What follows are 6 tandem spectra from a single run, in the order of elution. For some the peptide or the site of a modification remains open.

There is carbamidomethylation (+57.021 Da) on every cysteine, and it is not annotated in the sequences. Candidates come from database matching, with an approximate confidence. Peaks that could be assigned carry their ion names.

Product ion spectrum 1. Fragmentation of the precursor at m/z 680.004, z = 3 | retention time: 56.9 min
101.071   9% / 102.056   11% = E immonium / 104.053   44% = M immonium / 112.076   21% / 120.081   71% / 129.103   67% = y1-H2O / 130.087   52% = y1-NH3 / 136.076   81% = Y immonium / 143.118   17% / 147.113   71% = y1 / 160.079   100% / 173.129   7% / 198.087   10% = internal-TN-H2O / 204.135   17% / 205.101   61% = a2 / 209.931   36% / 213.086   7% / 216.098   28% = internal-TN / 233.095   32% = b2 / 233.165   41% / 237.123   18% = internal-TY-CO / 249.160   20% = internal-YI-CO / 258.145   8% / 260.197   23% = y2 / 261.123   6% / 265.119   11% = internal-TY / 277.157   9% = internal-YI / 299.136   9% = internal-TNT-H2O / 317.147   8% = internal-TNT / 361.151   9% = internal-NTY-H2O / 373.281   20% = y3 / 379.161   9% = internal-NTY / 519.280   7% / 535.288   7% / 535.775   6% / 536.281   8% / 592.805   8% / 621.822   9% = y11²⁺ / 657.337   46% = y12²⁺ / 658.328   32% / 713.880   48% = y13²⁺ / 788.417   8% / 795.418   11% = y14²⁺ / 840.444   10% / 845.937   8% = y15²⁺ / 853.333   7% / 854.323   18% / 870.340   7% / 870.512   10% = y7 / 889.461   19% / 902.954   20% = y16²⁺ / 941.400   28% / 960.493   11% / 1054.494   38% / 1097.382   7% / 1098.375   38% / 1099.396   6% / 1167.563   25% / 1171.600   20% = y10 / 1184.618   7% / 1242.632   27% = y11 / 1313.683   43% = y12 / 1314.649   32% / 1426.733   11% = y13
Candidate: MTNTYIAAGEDRPEDIIK as its M+1 isotope (0.99)

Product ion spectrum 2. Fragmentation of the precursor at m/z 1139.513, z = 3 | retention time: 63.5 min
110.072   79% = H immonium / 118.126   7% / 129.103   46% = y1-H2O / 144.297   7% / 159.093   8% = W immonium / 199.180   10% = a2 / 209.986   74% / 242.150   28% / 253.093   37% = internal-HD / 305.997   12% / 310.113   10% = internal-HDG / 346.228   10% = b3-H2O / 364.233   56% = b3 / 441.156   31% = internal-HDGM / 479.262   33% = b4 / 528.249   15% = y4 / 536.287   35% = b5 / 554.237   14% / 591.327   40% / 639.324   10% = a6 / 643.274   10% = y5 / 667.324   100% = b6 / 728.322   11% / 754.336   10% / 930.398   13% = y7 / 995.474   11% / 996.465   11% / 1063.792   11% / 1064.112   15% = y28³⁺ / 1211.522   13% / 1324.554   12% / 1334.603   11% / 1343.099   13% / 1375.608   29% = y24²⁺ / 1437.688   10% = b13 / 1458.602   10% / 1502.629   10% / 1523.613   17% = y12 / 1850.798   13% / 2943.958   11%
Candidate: LLHDGMPSTEENLKDAAAGEN(deam)YEWTDM(ox)YAK (0.70); alternatively LLHDGMPSTEENLKDAAAGENYEWTDM(ox)YAK as its M+1 isotope (0.15)
A deamidated peptide is hard to tell from a heavier isotope of the unmodified one.

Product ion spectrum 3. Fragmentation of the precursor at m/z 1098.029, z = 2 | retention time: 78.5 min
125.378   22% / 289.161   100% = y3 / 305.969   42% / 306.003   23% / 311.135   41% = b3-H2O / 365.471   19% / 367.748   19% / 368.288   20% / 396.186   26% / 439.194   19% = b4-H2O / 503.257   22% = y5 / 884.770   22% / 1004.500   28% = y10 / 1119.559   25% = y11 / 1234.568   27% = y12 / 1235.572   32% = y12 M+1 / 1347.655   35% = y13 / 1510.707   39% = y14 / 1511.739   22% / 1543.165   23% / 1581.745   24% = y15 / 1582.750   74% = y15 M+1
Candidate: EAQQGVAYLDDGTMIVVDGGR as its M+1 isotope (0.90)

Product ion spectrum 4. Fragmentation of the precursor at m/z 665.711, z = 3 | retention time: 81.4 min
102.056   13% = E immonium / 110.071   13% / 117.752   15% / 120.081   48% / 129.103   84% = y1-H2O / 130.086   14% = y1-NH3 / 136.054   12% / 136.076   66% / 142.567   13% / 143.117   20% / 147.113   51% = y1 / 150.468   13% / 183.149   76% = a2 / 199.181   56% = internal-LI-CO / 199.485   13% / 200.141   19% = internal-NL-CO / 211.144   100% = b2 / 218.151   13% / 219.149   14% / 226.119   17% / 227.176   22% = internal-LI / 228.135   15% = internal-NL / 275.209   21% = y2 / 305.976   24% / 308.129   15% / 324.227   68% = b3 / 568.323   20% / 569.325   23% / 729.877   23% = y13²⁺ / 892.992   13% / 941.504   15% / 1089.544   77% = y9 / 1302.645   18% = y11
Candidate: IPLIVGVNVDDENLEVKK as its M+1 isotope (0.90)

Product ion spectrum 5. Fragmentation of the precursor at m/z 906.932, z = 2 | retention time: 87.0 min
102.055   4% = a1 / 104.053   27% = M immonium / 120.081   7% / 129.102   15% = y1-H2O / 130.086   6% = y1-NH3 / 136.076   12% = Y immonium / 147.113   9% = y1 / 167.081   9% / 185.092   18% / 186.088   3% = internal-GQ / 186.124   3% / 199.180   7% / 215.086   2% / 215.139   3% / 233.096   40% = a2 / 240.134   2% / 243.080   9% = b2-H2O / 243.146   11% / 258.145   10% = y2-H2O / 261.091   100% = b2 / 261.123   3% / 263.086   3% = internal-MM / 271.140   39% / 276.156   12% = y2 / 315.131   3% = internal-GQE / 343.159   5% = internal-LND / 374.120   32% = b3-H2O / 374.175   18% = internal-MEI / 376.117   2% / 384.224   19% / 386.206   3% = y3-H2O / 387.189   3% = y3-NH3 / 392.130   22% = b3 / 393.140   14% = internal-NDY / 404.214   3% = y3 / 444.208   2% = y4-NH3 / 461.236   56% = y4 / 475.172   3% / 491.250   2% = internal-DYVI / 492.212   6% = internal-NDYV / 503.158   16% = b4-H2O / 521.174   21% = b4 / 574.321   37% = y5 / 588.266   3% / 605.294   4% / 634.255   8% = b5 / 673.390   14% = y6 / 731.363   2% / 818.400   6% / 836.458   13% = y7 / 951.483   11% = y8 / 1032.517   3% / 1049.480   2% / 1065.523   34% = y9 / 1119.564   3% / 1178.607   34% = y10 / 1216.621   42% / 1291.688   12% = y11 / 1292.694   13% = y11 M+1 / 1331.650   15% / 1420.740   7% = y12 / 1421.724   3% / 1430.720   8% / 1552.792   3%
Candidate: EMMEILNDYVIGQEK as its M+1 isotope (0.99)

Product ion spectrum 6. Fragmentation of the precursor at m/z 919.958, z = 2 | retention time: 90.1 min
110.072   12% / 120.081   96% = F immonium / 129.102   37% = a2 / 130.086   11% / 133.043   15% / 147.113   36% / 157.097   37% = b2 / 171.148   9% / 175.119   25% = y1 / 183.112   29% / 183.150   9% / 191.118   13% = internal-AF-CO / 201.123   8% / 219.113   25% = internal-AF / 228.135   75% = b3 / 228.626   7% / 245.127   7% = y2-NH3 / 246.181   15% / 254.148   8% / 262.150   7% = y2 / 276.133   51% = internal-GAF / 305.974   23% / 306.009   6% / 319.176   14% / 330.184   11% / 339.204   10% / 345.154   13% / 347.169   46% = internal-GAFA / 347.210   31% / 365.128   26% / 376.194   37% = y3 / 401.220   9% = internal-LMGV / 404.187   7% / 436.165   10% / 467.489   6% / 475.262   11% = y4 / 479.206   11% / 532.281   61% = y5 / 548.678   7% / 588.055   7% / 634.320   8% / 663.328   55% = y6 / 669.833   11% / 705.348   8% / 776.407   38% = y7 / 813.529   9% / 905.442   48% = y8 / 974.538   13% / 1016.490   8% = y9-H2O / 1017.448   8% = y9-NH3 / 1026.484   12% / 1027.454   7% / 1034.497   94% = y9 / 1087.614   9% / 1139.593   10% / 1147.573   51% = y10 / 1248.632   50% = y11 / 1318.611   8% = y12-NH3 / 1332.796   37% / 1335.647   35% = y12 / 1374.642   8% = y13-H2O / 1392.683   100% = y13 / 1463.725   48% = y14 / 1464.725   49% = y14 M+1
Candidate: VGAFAGSTIEELMGVNSR as its M+1 isotope (0.99)

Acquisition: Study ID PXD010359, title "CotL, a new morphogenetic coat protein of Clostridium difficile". The sample was sourced from Clostridioides difficile 630. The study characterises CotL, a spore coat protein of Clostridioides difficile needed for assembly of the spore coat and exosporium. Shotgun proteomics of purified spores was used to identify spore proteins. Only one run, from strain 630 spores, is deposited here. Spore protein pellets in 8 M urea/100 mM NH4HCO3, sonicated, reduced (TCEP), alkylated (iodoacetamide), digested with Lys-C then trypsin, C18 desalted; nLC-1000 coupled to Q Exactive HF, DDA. Protease: trypsin. Acquisition: HCD on Q Exactive HF.